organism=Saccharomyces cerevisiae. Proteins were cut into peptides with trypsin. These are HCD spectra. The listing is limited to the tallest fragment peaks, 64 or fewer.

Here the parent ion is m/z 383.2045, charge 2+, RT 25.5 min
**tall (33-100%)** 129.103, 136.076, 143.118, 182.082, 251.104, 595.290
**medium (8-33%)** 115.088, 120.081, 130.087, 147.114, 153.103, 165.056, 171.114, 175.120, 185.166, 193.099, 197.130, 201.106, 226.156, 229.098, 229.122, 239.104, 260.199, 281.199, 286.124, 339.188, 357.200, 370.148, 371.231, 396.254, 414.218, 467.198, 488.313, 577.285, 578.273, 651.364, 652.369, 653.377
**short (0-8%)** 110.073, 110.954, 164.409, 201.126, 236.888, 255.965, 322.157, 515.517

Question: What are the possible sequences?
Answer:
1) GLKPMGY	confident, 98%

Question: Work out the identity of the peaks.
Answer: imm Y at 136.076; a2 at 143.118; b2-18 at 153.103; b2 at 171.114; y1 at 182.082; int. KP at 226.156; y2 at 239.104; b3-18 at 281.199; int. PMG at 286.124; int. KPM at 357.200; y3 at 370.148; b4 at 396.254; int. KPMG at 414.218; y4 at 467.198; y5-17 at 578.273; y5 at 595.290

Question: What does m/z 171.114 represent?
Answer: The peak at m/z 171.114 comes from b2, that is, the first 2 residues (GL), charge 1+.

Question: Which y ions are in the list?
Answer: y1, y2, y3, y4 and y5.

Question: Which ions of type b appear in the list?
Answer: b2 and b4.

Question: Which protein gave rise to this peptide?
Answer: Mitochondrial import inner membrane translocase subunit TIM23 (TIM23, P32897), residues 194 to 200.